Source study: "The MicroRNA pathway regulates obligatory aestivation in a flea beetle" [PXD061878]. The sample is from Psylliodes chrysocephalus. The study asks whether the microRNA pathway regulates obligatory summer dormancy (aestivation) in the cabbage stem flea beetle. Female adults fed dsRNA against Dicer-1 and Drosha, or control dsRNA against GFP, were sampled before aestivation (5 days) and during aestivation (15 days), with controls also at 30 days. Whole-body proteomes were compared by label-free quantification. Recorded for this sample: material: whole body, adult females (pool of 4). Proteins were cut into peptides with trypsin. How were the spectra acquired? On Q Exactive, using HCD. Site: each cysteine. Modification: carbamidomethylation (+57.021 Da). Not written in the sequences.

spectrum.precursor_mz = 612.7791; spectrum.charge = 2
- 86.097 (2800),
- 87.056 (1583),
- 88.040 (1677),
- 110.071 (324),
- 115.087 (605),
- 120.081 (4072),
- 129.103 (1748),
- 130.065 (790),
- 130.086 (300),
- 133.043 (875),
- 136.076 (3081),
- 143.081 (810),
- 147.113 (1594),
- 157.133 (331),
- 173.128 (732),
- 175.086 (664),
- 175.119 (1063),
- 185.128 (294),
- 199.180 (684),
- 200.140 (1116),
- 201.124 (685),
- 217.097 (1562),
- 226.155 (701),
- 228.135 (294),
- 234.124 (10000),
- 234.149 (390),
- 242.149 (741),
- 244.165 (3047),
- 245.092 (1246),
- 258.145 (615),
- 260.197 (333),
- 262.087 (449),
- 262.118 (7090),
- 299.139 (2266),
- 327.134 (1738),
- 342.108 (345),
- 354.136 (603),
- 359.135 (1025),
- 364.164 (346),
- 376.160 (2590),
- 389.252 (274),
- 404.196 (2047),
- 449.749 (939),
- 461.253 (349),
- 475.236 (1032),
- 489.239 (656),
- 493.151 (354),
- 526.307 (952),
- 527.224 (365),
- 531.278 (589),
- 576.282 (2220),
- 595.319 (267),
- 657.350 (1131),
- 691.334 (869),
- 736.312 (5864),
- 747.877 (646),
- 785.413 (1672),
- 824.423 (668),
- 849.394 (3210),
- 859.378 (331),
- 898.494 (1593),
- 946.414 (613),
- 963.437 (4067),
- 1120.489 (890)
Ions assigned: [(86.097, "immonium L/I"), (87.056, "a1"), (120.081, "immonium F"), (129.103, "y1-18"), (130.086, "y1-17"), (133.043, "immonium C(cam)"), (147.113, "y1"), (200.140, "NI-28 internal"), (226.155, "y2-18"), (228.135, "NI internal"), (234.124, "a2"), (244.165, "y2"), (245.092, "b2-17"), (262.087, "CT internal"), (262.118, "b2"), (359.135, "b3-17"), (376.160, "b3"), (404.196, "y3"), (475.236, "y4"), (493.151, "CTAC internal"), (576.282, "y5"), (736.312, "y6"), (849.394, "y7"), (946.414, "y8-17"), (963.437, "y8")]
Call: NFNICTACPK 99%
Molecular formula: C51H81N15O16S2
Calculated mass: 1223.5427 Da
Precursor error: +0.8 ppm
Bonds covered: 8 of 9
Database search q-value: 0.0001
Protein match: NodB homology domain-containing protein (PSYICH_LOCUS74, A0A9P0CCV0)
Position in protein: 352-361
Protein's organism: Psylliodes chrysocephalus